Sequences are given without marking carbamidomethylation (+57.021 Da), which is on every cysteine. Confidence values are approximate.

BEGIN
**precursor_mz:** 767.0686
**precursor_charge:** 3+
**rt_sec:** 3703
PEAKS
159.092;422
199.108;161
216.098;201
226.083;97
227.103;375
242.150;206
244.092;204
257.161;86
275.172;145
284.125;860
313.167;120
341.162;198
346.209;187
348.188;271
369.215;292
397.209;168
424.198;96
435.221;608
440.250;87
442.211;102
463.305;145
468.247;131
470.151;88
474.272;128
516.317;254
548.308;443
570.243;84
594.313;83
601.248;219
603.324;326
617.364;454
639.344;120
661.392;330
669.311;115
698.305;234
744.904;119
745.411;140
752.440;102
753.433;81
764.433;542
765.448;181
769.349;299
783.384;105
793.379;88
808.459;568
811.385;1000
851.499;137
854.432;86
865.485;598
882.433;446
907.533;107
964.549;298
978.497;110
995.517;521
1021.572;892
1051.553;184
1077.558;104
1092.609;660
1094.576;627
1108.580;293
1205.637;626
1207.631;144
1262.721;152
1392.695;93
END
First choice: NESTTVHLLVPGWTFTGLAGAK
Certainty: possible, 50%
Close rivals: IQEDDPLPEGIAGGVFIISGSGK, possible, 40%
Different peptides fit this precursor.
Measured neutral mass: 2298.184 Da
Assigned peaks (top candidate):
159.09  Imm-W
216.10  a2
226.08  b2-H2O
242.15  internal GLA
244.09  b2
257.16  y3-H2O
275.17  y3
341.16  internal PGW
346.21  y4
442.21  internal PGWT
463.31  internal VHLL
516.32  y6
594.31  y12-H2O++
603.32  y12++
617.36  y7
764.43  y8
769.35  b7
854.43  a8
865.49  y9
882.43  b8
978.50  b9-NH3
995.52  b9
1051.55  y10
1077.56  b10-NH3
1094.58  b10
1108.58  y11
1205.64  y12

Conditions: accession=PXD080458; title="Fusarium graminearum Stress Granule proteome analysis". The sample was obtained from Fusarium graminearum. Sample conditions: extract: stress granule-enriched fraction. The proteins had been digested by trypsin. These spectra were measured on Q Exactive.